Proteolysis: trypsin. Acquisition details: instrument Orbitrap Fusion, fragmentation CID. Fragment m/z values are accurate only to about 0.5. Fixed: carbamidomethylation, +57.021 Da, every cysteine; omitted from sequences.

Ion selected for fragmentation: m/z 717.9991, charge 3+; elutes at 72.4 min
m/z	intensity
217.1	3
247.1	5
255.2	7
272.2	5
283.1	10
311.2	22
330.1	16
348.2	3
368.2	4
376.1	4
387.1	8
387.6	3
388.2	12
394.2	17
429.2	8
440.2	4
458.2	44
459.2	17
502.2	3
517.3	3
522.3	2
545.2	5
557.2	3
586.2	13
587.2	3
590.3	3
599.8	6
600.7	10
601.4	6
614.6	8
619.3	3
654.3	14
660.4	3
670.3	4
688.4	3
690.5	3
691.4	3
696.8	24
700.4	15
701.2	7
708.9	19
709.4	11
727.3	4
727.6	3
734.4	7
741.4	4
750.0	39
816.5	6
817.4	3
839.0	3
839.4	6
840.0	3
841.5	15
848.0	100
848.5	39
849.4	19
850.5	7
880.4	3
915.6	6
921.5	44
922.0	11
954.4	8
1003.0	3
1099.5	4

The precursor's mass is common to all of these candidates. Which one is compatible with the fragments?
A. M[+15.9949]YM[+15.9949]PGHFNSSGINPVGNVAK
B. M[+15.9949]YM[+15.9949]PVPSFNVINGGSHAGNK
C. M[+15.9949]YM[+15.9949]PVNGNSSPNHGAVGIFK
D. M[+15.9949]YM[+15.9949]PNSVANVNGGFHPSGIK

(B)
Number of matched b and y ions: 7 for A, 13 for B, 8 for C and 6 for D.

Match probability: 0.99
Fragment matches: y7 (670.3), y9 (841.5), y10 (954.4), y15++ (750.0), y17++ (848.0), y18++ (921.5), y19++ (1003.0), b2 (311.2), b3 (458.2), b5 (654.3), b9 (1099.5), b10++ (599.8), y8-H2O (709.4), b3-H2O (440.2), a2 (283.1), b3 isotope (459.2)